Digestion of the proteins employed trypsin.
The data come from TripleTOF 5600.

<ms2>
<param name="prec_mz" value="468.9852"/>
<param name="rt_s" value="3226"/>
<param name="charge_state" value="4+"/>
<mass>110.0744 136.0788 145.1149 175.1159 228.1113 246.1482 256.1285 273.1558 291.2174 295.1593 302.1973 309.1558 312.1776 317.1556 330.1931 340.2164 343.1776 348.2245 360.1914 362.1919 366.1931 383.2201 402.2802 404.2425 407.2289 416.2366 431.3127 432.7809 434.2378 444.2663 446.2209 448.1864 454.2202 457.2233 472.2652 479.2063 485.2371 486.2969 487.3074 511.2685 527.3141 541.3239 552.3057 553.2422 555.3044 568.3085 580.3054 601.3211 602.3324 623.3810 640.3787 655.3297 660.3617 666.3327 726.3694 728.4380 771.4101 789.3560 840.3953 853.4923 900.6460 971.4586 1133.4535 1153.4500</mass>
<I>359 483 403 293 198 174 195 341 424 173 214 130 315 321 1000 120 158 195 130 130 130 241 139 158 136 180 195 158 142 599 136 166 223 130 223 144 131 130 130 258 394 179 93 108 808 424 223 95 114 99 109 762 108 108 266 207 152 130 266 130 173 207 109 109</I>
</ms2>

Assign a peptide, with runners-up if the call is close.
(+144.10)-AGGPQIYAMNASGGAAHR
P(correct): 99%

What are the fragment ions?
175.12 [y1 +R] | 312.18 [y2 +H] | 383.22 [y3 +A] | 511.27 [y5 +GA] | 568.31 [y6 +G] | 655.33 [y7 +S] | 726.37 [y8 +A] | 840.40 [y9 +N] | 971.46 [y10 +M] | 330.19 [b3 +(+144.10)-AGG] | 555.30 [b5 +PQ] | 366.19 [y3-17] | 302.20 [a3] | 110.07 [immonium H] | 136.08 [immonium Y]

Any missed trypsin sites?
Zero missed sites.

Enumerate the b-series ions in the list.
b3 and b5.

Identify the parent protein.
Tol-Pal system protein TolB (tolB, B7J3G8), residues 303 to 320.